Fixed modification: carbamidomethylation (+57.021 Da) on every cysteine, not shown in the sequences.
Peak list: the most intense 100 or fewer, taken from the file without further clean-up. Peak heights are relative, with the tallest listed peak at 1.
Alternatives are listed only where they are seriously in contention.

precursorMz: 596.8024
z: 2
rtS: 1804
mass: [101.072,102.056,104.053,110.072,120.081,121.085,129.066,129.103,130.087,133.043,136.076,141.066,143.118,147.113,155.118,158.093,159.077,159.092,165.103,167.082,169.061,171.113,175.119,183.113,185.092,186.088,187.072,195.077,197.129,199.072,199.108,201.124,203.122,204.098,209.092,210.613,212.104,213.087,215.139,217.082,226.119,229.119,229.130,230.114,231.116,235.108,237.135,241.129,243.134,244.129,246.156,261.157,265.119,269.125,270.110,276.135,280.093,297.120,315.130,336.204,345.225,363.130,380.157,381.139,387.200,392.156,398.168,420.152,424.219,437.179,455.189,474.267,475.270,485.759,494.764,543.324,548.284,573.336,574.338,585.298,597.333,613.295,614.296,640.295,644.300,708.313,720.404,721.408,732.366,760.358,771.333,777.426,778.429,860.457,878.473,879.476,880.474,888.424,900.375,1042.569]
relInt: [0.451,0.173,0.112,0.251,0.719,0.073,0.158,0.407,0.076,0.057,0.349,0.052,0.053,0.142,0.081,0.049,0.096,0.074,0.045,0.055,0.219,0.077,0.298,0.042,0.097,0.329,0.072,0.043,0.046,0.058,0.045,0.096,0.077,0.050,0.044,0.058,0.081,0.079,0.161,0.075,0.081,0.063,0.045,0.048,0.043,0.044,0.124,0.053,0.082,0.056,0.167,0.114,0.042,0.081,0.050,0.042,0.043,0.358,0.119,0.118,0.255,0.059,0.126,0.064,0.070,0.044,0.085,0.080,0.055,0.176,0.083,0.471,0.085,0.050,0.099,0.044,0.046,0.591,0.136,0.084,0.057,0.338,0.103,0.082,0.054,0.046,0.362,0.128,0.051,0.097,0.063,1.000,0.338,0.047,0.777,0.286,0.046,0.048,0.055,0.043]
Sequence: EGQTGFVEVAR
How sure: near certain, 99%
Runners-up: none close
Formula: C51H81N15O18
Calculated mass: 1191.5884 Da
Mass error: +1.5 ppm
Intensity explained: 60%
Backbone bonds with an ion: 9 of 10
Residues whose order the peaks leave open: E1-G2
Assigned peaks: 175.12 y1, 246.16 y2, 345.23 y3, 474.27 y4, 573.34 y5, 720.40 y6, 777.43 y7, 878.47 y8, 187.07 b2, 315.13 b3, 158.09 y1-17, 229.13 y2-17, 860.46 y8-18, 494.76 y9-18^2+, 169.06 b2-18, 297.12 b3-18, 398.17 b4-18, 455.19 b5-18, 102.06 a1, 159.08 a2, 143.12 int VA-28, 171.11 int VA, 186.09 int GQ, 201.12 int VE-28, 212.10 int QT-18, 229.12 int VE, 230.11 int QT, 101.07 imm Q, 120.08 imm F, 121.09 imm F 13C, 475.27 y4 13C, 574.34 y5 13C, 721.41 y6 13C, 778.43 y7 13C, 879.48 y8 13C, 880.47 y8 13C2

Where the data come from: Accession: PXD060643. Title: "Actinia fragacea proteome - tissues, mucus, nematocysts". Source organism: Actinia fragacea. Sample conditions: extract: SDT buffer protein extract, trypsin digest. Protease for the digest: trypsin. Acquisition details: instrument Q Exactive HF, fragmentation HCD.